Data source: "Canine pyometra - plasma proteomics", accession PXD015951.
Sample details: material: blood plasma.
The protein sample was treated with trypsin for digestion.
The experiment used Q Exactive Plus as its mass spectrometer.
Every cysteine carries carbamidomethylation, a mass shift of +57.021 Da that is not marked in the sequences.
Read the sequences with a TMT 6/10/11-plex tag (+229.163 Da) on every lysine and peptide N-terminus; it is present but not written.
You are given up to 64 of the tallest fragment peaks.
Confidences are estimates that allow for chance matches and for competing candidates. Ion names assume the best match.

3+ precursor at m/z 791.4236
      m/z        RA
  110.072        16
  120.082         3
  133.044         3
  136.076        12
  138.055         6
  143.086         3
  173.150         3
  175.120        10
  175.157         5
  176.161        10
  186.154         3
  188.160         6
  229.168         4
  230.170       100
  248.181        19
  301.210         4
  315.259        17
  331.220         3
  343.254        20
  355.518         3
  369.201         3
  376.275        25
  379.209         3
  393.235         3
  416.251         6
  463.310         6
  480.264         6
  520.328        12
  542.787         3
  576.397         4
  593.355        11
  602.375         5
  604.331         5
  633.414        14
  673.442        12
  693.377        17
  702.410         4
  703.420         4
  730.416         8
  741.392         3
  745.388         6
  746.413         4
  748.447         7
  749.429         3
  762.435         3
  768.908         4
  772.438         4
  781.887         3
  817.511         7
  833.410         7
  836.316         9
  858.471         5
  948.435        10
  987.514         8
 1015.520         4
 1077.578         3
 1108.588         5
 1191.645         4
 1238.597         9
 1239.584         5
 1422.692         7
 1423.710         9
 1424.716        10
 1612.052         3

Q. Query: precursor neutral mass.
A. A neutral mass of 2371.249 Da follows from (m/z − 1.00728) × 3.

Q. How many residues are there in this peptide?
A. The peptide is 18 residues long.

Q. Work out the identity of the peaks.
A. 376.28 y1, 576.40 y3, 673.44 y4, 817.51 y6, 1191.65 y10, 693.38 y12^2, 393.24 b1, 480.26 b2, 593.36 b3, 730.42 b4, 858.47 b5, 987.51 b6, 542.79 b7^2, 379.21 internal LHQ, 110.07 imm(H), 136.08 imm(Y), 230.17 tag ion

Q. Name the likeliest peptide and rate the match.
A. YSLHQEPPSTGEGSPSLK
Confidence in the match: almost certain
Other possibilities: none

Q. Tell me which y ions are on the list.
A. y1, y3, y4, y6, y10 and y12.

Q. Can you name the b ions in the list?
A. b1, b2, b3, b4, b5, b6 and b7.

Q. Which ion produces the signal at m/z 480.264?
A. Peak m/z 480.264 -> b2: the first 2 residues (YS), charge 1+.

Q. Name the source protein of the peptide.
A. Serpin family A member 4 (SERPINA4, A0A8C0QCK2), residues 27 to 44.